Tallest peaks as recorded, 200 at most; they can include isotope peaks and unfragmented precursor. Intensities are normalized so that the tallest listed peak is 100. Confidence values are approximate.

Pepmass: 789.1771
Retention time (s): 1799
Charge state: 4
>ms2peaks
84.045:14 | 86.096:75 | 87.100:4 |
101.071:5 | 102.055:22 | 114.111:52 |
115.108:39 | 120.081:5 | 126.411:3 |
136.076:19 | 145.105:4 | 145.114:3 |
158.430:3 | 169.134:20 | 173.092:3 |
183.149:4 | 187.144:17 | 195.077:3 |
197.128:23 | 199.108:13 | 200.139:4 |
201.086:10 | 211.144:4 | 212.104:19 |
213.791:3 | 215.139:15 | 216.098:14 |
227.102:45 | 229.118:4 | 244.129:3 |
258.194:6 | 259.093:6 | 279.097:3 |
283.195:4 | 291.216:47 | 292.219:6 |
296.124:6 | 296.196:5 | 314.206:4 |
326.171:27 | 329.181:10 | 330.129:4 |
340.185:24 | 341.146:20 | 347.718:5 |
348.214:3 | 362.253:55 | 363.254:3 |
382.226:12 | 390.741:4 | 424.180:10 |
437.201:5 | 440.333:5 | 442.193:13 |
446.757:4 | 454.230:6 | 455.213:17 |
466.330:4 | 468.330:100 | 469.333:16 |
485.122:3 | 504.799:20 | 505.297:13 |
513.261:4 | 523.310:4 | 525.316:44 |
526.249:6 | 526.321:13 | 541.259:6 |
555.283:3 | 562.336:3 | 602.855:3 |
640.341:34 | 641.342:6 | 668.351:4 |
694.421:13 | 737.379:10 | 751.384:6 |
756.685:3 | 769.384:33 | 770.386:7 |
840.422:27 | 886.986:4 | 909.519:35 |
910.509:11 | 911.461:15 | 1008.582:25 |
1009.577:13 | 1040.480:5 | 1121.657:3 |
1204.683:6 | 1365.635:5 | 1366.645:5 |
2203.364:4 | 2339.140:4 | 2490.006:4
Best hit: [iTRAQ4plex]-LPIPESQVITINPELPVEEAAEDYAK[iTRAQ4plex] (99%)
Mods: an iTRAQ 4-plex tag on the N-terminus and an iTRAQ 4-plex tag on K26; Calculated monoisotopic mass: 3152.6736 Da; Bond coverage: 13 of 25; Precursor neutral mass: 3152.679 Da; Order not fixed by the main ion series: P2-I3, P4-E5, S6-Q7, T10-E19
Fragment assignments:
imm(E-H2O)	84.045
imm(L/I)	86.096
imm(L/I) isotope	87.100
imm(Q)	101.071
imm(E)	102.055
tag reporter	114.111
tag reporter	115.108
imm(Y)	136.076
int PV-CO	169.134
int EA-CO	173.092
int PI-CO	183.149
int IT-CO	187.144
int PV	197.128
int PE-CO	199.108
int EA	201.086
int PI	211.144
int NP	212.104
int IT	215.139
int SQ	216.098
int PE	227.102
int VE	229.118
b1	258.194
int EE	259.093
int DY	279.097
y1	291.216
y1 isotope	292.219
int VIT-H2O	296.196
int VIT	314.206
int PVE	326.171
int TIN	329.181
int EEA	330.129
int IPE	340.185
int NPE	341.146
y2	362.253
y2 isotope	363.254
a3	440.333
int PESQ	442.193
int INPE	454.230
int PVEE	455.213
b3	468.330
b3 isotope	469.333
y3	525.316
int PVEEA	526.249
y3 isotope	526.321
int PESQV	541.259
y4	640.341
y4 isotope	641.342
b5	694.421
y5-H2O	751.384
y5	769.384
y5 isotope	770.386
y6	840.422
b7	909.519
y7	911.461
b8	1008.582
b8 isotope	1009.577
b9	1121.657

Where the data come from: Recorded for this sample: organism: Helicobacter pylori. Proteolysis: trypsin.